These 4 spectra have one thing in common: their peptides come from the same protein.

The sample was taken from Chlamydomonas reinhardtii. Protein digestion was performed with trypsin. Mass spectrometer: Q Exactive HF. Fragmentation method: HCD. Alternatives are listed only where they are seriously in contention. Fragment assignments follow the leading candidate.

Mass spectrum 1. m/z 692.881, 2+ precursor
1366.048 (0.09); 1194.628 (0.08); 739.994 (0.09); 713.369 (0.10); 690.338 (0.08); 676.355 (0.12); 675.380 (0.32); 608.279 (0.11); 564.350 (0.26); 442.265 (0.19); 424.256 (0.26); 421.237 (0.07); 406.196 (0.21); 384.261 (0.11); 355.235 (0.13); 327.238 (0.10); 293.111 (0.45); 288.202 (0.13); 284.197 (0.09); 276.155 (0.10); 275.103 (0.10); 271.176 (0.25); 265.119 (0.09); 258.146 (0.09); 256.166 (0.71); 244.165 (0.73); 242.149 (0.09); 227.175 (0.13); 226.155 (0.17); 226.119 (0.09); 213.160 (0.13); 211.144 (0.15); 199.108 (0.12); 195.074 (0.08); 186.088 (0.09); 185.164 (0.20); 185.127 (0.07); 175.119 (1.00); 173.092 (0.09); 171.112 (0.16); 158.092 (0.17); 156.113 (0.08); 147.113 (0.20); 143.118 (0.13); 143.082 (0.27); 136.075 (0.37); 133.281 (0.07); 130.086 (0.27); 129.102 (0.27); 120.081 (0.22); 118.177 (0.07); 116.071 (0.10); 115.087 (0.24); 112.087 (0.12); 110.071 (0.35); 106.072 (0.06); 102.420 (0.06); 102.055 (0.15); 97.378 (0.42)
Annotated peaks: y1 (147.11) | y2 (244.17) | y4 (442.27) | b2 (143.08) | b3 (256.17) | b4 (355.24) | y1-H2O (129.10) | y1-NH3 (130.09) | y2-H2O (226.16) | y4-H2O (424.26) | a2 (115.09) | a4 (327.24) | ALV internal (284.20) | immonium E (102.06)
Top candidate: AALVVSMAAEPTPK, 0.99

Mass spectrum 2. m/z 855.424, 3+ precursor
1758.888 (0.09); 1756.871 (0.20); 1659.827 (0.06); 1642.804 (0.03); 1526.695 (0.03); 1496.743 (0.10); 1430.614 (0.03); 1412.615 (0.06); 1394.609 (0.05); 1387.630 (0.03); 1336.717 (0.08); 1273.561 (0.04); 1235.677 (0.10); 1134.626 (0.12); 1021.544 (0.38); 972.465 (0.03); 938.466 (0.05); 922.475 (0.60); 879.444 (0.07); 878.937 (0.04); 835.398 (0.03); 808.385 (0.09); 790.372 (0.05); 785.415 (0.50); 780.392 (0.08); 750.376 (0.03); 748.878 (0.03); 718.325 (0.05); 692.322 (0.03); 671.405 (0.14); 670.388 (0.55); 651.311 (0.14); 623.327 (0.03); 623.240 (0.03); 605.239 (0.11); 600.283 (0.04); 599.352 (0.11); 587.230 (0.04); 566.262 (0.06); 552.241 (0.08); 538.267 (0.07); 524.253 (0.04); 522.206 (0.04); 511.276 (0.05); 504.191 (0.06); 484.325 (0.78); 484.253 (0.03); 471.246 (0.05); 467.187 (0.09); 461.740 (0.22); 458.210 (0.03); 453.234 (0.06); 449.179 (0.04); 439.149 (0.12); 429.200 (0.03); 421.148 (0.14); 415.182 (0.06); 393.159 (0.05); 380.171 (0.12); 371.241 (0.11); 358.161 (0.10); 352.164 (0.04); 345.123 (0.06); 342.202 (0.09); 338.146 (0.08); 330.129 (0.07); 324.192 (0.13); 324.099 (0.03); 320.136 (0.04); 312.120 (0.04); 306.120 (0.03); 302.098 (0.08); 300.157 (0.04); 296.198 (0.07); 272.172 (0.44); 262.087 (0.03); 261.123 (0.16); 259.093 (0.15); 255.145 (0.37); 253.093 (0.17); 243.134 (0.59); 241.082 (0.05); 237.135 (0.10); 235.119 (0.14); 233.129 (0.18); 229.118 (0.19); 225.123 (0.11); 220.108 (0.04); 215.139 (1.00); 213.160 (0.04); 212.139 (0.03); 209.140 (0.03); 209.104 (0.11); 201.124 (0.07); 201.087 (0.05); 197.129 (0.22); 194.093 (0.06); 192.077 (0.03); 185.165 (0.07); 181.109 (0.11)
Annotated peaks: y2 (272.17) | y3 (371.24) | y4 (484.33) | y5 (599.35) | y6 (670.39) | y7 (785.42) | y8 (922.48) | y8 2+ (461.74) | y9 (1021.54) | y9 2+ (511.28) | y10 (1134.63) | y11 (1235.68) | y12 (1336.72) | y13 (1496.74) | y13 2+ (748.88) | y14 (1659.83) | y15 (1756.87) | y15 2+ (878.94) | b2 (243.13) | b3 (342.20) | b4 (471.25) | b5 (600.28) | b7 (808.39) | b12 (1430.61) | y2-NH3 (255.15) | y16-H2O 2+ (938.47) | b2-H2O (225.12) | b3-H2O (324.19) | b4-H2O (453.23) | b7-H2O (790.37) | b12-H2O (1412.62) | a2 (215.14) | a7 (780.39) | AH-CO internal (181.11) | LV-CO internal (185.17) | VP internal (197.13) | EA internal (201.09) | VE-CO internal (201.12) | AH internal (209.10) | VH-CO internal (209.14) | LV internal (213.16) | VE internal (229.12) | PY-CO internal (233.13) | HP internal (235.12) | VH internal (237.14) | EE-H2O internal (241.08) | HD internal (253.09) | EE internal (259.09) | PY internal (261.12) | C(+57.02)T internal (262.09) | ADL internal (300.16) | DAD internal (302.10) | EEA-H2O internal (312.12) | EAH-H2O internal (320.14) | YC(+57.02) internal (324.10) | EEA internal (330.13) | EAH internal (338.15) | VHD internal (352.16) | VEE internal (358.16) | DADL internal (415.18) | VEEA internal (429.20) | EEAH internal (467.19) | PYC(+57.02)T internal (522.21) | y15 2+ M+1 (879.44)
Top candidate: ELVEEAHPYC(+57.02)TTIVHDADLVPR, 0.99

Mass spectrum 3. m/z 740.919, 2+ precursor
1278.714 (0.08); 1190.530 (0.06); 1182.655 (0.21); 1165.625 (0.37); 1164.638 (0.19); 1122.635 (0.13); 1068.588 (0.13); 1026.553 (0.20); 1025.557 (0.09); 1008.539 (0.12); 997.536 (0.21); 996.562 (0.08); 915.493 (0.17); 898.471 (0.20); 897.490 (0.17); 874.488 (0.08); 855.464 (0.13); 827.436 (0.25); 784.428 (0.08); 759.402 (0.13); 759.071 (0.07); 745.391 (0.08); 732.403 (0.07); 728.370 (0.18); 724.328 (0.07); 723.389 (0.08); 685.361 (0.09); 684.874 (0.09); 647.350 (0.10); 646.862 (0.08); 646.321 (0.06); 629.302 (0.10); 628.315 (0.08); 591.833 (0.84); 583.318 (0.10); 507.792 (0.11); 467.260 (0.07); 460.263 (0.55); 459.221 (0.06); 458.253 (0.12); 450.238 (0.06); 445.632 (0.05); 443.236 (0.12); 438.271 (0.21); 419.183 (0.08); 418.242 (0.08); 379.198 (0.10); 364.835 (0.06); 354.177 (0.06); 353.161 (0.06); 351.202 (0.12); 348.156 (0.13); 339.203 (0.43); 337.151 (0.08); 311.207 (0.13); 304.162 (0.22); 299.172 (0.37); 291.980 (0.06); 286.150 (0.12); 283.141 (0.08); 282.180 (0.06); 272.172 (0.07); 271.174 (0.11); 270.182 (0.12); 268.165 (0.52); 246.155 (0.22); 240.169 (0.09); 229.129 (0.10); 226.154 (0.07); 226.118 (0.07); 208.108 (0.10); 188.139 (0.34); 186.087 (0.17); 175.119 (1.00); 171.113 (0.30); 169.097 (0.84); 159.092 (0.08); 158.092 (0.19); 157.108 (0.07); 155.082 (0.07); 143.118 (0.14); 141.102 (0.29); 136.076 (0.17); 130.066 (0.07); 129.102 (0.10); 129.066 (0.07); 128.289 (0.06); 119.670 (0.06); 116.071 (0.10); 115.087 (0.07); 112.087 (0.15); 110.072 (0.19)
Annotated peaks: y1 (175.12) | y2 (304.16) | y3 (460.26) | y5 (646.32) | y6 (745.39) | y8 (915.49) | y8 2+ (458.25) | y9 2+ (507.79) | y11 (1182.66) | y11 2+ (591.83) | b2 (171.11) | b3 (299.17) | b5 (467.26) | y1-H2O (157.11) | y1-NH3 (158.09) | y2-H2O (286.15) | y3-NH3 (443.24) | y5-H2O (628.32) | y5-NH3 (629.30) | y6-NH3 (728.37) | y7-NH3 (827.44) | y8-H2O (897.49) | y8-NH3 (898.47) | y9-H2O (996.56) | y9-NH3 (997.54) | y10-NH3 (1068.59) | y11-H2O (1164.64) | y11-NH3 (1165.63) | y11-NH3 2+ (583.32) | y12-H2O 2+ (646.86) | y12-NH3 2+ (647.35) | b4-NH3 (379.20) | b5-NH3 (450.24) | a2 (143.12) | a3 (271.17) | prec-NH3 2+ (732.40) | PA-CO internal (141.10) | PA internal (169.10) | GQ internal (186.09) | QP internal (226.12) | PAV internal (268.17) | VAV internal (270.18) | GQP internal (283.14) | PAVA internal (339.20) | GQPA internal (354.18) | PAVAV internal (438.27) | immonium R-NH3 (112.09)
Top candidate: LGQPAVAVVADRER, 0.99

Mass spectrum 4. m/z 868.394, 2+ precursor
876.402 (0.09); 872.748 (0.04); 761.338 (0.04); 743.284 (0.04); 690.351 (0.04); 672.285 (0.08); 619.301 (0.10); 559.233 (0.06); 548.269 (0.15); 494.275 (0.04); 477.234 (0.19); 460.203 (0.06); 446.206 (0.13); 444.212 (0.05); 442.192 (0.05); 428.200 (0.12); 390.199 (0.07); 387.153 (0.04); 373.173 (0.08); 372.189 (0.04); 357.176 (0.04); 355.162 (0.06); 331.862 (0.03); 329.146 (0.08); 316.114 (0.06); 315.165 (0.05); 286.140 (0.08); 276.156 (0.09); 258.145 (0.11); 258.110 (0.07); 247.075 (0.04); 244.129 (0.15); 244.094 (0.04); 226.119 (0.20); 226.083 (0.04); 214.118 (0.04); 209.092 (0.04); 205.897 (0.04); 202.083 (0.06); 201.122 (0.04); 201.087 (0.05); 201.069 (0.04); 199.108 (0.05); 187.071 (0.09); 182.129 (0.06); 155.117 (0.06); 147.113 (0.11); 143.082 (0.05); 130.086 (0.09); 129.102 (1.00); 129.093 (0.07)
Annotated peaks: y1 (147.11) | y2 (276.16) | y3 (390.20) | y4 (477.23) | y5 (548.27) | y6 (619.30) | y7 (690.35) | y9 (876.40) | b2 (247.08) | b4 (446.21) | y1-H2O (129.10) | y1-NH3 (130.09) | y2-H2O (258.15) | y3-H2O (372.19) | y3-NH3 (373.17) | y4-NH3 (460.20) | b4-H2O (428.20) | AAA internal (214.12) | DAA internal (258.11) | DAV internal (286.14) | DKA internal (315.17) | AED internal (316.11) | DAAA internal (329.15) | AVDA internal (357.18) | AEDA internal (387.15) | DKAE internal (444.21)
Top candidate: MDKAEDAVDAAAASNEK, 0.99

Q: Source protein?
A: Fungal lipase-type domain-containing protein (CHLRE_09g390615v5, A0A2K3DE56).

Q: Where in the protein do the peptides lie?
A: AALVVSMAAEPTPK (149-162), LGQPAVAVVADRER (178-191), ELVEEAHPYCTTIVHDADLVPR (314-335), MDKAEDAVDAAAASNEK (402-418).

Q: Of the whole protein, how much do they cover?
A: Coverage: 67 of 483 residues, 14%.